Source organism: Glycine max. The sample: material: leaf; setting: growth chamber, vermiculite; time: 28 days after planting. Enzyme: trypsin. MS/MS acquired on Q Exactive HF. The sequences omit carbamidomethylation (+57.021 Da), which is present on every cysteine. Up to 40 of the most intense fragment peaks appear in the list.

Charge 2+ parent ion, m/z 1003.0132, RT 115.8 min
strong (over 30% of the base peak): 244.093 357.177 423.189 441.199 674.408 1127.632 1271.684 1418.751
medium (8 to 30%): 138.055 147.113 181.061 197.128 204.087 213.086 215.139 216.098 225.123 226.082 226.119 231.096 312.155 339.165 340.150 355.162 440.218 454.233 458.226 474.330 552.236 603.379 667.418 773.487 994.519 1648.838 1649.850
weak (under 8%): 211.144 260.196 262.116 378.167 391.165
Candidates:
  QDITEFGSPQEVAETLIK: 0.99
Mods: none
Chemical formula: C88H141N21O32
Mass error: +3.3 ppm
Explained intensity: 82%
Bond coverage: 12 of 17
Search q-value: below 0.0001
Neutral mass: 2004.012 Da
Stretches of unproven order: Q1-D2, G7-S8, P9-E11, T15-L16
Peak identities:
b2	244.093
b3	357.177
y10	1127.632
b4-NH3	441.199
y6	674.408
y12	1271.684
y13	1418.751
y4	474.330
int. PQE	355.162
int. PQEV	454.233
b4-H2O	440.218
y15 iso1	1649.850
b2-H2O	226.082
b3-NH3	340.150
int. PQ	226.119
int. TE	231.096
int. TE-H2O	213.086
b3-H2O	339.165
y15	1648.838
y1	147.113
int. IT	215.139
y5	603.379
a2	216.098
y7	773.487
int. IT-H2O	197.128
b4	458.226
y2	260.196
int. TEF	378.167